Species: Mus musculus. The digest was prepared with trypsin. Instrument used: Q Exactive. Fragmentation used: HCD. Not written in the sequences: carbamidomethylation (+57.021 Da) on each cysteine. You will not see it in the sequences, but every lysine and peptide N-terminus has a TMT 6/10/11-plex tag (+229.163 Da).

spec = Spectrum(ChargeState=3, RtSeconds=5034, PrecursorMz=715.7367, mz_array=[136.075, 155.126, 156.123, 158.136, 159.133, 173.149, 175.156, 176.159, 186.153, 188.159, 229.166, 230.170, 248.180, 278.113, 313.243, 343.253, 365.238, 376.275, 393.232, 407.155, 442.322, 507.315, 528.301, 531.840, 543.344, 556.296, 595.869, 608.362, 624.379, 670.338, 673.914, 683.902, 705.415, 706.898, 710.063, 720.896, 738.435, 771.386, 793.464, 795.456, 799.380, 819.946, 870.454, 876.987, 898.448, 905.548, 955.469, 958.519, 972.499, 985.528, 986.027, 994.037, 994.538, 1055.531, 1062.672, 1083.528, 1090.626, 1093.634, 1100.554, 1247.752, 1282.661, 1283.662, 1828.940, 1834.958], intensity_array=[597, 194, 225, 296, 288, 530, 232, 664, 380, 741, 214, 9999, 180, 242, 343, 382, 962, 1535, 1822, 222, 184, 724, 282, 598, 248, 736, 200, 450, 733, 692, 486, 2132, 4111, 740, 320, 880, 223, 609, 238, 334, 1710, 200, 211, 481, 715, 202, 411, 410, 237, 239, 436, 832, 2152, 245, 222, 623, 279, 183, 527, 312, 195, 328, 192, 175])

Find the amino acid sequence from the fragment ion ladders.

Precursor m/z 715.7367 at 3+ works out to 2144.188 Da neutral mass.

Reading the y ions from the C-terminus, with water plus a proton (19.018) as the start:
y1 376.275: +357.257 = K(+229.16)
y2 507.315: +131.040 = M
y3 608.362: +101.047 = T
y4 705.415: +97.053 = P
y5 1062.672: +357.257 = K(+229.16)
y7 1247.752: +185.080 = a gap (could be A + N, or G + Q, in either order)
From the end of the y ladder to the whole peptide (MH+): 897.44 = a stretch that the mass alone does not identify

Take a proton (1.007) as the start and read the b series from the N-terminus:
b1 393.232: +392.225 = Y with the terminal +229.16
b2 556.296: +163.064 = Y
b3 670.338: +114.042 = N
b4 799.380: +129.042 = E
b5 898.448: +99.068 = V
b6 955.469: +57.021 = G
b7 1083.528: +128.059 = Q

The peptide assignment is YYNEVGQKPTMK, for which the calculated mass is 2144.191 Da.

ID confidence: very high, 99%
Explained peaks: whole tag (230.170), y4 (705.415), b1 (393.232), b4 (799.380), y1 (376.275), a1 (365.238), b8++ (720.896), b2 (556.296), y7++ (624.379), y2 (507.315), b5 (898.448), b3 (670.338), b7 (1083.528), a4 (771.386), y5++ (531.840), Y immonium (136.075), y8++ (673.914), y11++ (876.987), y3 (608.362), b6 (955.469), y10++ (795.456), precursor-NH3+++ (710.063), y7 (1247.752), a2 (528.301), int. GQK (543.344), a7 (1055.531), int. YN (278.113), y9++ (738.435), y5 (1062.672), int. YNE (407.155), a5 (870.454), y6++ (595.869), b10++ (819.946)